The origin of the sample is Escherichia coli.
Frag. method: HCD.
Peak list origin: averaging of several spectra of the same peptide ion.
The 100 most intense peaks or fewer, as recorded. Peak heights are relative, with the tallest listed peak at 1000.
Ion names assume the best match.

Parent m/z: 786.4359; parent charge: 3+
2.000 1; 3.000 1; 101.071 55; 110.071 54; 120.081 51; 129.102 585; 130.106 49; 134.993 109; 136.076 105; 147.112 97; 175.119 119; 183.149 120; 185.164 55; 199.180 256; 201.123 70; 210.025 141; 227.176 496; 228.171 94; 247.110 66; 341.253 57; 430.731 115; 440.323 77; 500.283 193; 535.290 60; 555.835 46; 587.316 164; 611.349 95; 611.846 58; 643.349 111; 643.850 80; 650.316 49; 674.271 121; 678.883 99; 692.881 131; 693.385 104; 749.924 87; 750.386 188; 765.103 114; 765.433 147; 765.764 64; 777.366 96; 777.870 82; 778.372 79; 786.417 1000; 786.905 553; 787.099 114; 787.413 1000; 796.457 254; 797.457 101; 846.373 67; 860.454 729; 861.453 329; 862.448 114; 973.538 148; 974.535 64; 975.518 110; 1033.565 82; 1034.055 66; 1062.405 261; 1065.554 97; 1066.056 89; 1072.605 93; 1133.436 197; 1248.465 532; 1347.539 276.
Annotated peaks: 147.112 (y1), 535.290 (y4), 650.316 (y5), 860.454 (y7), 430.731 (y7++), 973.538 (y8), 1072.605 (y9), 228.171 (b2), 341.253 (b3), 440.323 (b4), 643.349 (b12++), 692.881 (b13++), 129.102 (y1-H2O), 796.457 (y7-CH4SO), 765.103 (parent-CH4SO+++), 101.071 (Q immonium), 130.106 (y1-H2O isotope), 643.850 (b12++ isotope), 693.385 (b13++ isotope), 765.433 (parent-CH4SO+++ isotope), 765.764 (parent-CH4SO+++ 2nd isotope), 797.457 (y7-CH4SO isotope), 861.453 (y7 isotope), 862.448 (y7 2nd isotope), 974.535 (y8 isotope)
Ranking:
#1 KVLVNDKGGNLM[Oxidation]VLPLDQM[Oxidation]LK, fairly confident, 90%
Molecular formula: C103H181N27O31S2 | Calculated monoisotopic mass: 2356.2858 Da | Matched intensity: 34% | Backbone bonds with an ion: 9 of 20 | Order not shown by the fragments: K1-V2, N5-M12, P15-L16, Q18-L20